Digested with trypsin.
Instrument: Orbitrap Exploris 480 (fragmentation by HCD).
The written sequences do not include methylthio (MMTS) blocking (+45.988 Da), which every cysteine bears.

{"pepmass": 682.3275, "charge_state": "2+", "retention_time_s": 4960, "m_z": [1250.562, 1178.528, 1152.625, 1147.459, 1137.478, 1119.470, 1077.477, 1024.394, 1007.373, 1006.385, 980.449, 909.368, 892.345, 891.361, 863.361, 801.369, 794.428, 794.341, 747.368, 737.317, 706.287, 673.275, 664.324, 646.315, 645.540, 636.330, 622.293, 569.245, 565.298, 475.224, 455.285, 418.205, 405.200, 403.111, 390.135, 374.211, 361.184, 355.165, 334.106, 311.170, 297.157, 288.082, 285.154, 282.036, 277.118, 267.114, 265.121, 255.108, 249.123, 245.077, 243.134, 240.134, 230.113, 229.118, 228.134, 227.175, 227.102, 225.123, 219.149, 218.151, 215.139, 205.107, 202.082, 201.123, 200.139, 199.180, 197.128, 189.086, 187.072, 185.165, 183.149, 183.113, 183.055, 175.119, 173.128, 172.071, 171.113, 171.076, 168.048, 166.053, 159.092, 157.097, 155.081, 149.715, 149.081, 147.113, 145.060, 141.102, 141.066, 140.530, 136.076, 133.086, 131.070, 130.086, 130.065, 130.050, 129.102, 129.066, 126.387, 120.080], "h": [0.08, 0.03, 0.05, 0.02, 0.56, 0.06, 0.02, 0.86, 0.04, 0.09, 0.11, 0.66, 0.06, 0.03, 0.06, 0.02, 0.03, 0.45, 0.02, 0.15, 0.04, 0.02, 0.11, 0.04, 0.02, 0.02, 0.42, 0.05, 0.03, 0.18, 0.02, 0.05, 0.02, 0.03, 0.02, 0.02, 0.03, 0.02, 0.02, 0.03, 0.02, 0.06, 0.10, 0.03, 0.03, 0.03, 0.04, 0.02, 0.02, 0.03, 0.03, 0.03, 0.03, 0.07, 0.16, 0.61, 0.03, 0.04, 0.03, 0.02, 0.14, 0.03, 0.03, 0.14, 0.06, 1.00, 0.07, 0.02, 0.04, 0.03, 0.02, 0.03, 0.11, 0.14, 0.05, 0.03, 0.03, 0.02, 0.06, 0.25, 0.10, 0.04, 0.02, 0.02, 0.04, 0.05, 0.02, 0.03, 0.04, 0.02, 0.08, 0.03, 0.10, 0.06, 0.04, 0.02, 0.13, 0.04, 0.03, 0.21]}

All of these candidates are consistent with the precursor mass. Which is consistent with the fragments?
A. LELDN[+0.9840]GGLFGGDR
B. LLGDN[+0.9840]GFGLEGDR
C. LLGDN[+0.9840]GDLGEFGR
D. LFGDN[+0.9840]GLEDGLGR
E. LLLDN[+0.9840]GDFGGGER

Option E, LLLDN[+0.9840]GDFGGGER. The number of matched b and y ions is 4 for A, 6 for B, 5 for C, 3 for D and 14 for E.

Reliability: 99%
Ions assigned: Imm-F = 120.080 | GGG internal = 172.071 | y1 = 175.119 | GE internal = 187.072 | a2 = 199.180 | LD-CO internal = 201.123 | b2 = 227.175 | LD internal = 229.118 | DN[+0.9840]G internal = 288.082 | y3 = 361.184 | DN[+0.9840]GD internal = 403.111 | y4 = 418.205 | b4 = 455.285 | y5 = 475.224 | y11 2+ = 569.245 | y6 = 622.293 | y7 = 737.317 | y8 = 794.341 | y9-H2O = 891.361 | y9-NH3 = 892.345 | y9 = 909.368 | y10-H2O = 1006.385 | y10-NH3 = 1007.373 | y10 = 1024.394 | y11-H2O = 1119.470 | y11 = 1137.478 | y12 = 1250.562